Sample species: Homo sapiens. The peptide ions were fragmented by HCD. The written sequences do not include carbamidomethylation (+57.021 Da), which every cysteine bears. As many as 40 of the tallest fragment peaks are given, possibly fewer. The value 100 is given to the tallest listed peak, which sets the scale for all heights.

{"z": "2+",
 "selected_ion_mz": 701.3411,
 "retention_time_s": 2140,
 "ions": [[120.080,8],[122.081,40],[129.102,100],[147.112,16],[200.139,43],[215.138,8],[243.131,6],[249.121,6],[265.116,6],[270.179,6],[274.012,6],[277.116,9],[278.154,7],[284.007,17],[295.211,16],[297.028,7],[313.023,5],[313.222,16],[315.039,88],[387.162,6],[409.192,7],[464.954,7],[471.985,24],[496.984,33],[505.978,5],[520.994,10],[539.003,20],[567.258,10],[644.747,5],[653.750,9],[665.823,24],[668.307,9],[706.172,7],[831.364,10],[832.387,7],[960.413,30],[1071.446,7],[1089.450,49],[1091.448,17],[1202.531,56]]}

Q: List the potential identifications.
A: AKLEEYTGTMMK (confidence 0.99)

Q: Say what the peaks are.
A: 129.102 (y1-H2O), 147.112 (y1), 200.139 (b2), 278.154 (y2), 295.211 (b3-H2O), 313.222 (b3), 409.192 (y3), 567.258 (y5), 665.823 (y11++), 668.307 (y6), 831.364 (y7), 960.413 (y8), 1071.446 (y9-H2O), 1089.450 (y9), 1202.531 (y10)

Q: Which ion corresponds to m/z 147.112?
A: The peak at m/z 147.112 comes from y1, that is, the last residue (K), charge 1+.

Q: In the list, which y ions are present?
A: y1, y2, y3, y5, y6, y7, y8, y9, y10 and y11.